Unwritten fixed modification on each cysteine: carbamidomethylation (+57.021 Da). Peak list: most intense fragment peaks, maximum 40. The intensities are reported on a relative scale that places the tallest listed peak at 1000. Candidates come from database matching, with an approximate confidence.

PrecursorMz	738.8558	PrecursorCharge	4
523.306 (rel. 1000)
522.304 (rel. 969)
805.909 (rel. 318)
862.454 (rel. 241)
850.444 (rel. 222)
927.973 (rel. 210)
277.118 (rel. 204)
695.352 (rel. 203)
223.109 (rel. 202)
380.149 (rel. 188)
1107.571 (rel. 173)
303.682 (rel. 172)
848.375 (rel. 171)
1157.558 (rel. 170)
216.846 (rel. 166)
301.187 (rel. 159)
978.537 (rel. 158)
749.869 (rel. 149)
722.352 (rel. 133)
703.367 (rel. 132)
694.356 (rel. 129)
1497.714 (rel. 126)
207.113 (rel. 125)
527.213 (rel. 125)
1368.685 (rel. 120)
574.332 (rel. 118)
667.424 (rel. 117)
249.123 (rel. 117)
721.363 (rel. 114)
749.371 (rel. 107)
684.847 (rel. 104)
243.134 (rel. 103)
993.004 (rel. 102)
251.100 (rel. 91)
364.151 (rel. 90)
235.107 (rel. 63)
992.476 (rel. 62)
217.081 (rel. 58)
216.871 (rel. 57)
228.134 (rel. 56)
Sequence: YSFEISNQEMLLENFEKFEAEAKR
Certainty: 0.99
PTMs: none; Calculated mass: 2951.4011 Da; Share of listed intensity explained: 38%; Cleavages seen: 13 of 23; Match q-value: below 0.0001; Species: Streptococcus mutans; Residues whose order the peaks leave open: Y1-S2, F3-E4, I5-Q8, N14-F15, A20-R24
Ions assigned: 805.909 y13^2; 862.454 y14^2; 850.444 y7; 927.973 y15^2; 223.109 a2; 1107.571 y9; 978.537 y8; 749.869 y12^2 M+1; 703.367 y6; 1497.714 y12; 527.213 b4; 1368.685 y11; 574.332 y5; 749.371 y12^2; 684.847 y11^2; 251.100 b2; 364.151 SFE internal; 992.476 y16^2

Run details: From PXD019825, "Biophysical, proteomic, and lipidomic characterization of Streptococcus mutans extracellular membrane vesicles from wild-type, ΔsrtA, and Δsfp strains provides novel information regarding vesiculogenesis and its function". The sample was obtained from Streptococcus mutans serotype C. Recorded for this sample: material: cytoplasmic membrane; medium: Terleckyj defined medium; genotype: wild type. Digestion enzyme: trypsin. Instrument for these spectra: Q Exactive HF.